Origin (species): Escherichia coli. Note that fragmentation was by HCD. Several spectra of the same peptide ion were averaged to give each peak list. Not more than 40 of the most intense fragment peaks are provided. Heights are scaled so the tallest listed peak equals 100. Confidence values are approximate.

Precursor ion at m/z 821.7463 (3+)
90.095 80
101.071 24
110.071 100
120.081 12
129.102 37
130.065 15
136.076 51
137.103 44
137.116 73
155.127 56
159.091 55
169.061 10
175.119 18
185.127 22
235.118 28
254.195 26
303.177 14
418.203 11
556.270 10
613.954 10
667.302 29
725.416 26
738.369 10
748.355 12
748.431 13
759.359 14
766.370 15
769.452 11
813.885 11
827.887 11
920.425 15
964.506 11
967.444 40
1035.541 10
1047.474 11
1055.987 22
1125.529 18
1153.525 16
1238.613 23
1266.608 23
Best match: R(+10)EEGGQVSNWLHNHANVGDVVK(+8)
Assignment confidence: 99%
Calculated monoisotopic mass: 2462.2170 Da | Intensity explained: 58% | Species: Escherichia coli | Residues the ladder does not order: R1-Q6, S8-N9, H12-N13, A15-N16, V17-D19
Fragment matches:
- imm. Q, 101.071
- imm. H, 110.071
- y1-H2O, 137.116
- y1, 155.127
- imm. W, 159.091
- y2, 254.195
- b8-H2O++, 418.203
- b6, 667.302
- a7, 738.369
- b7-H2O, 748.355
- b13++, 759.359
- b7, 766.370
- b14++, 827.887
- b16++, 920.425
- b9, 967.444
- b19-NH3++, 1047.474
- b19++, 1055.987
- a10, 1125.529
- b10, 1153.525
- a11, 1238.613
- b11, 1266.608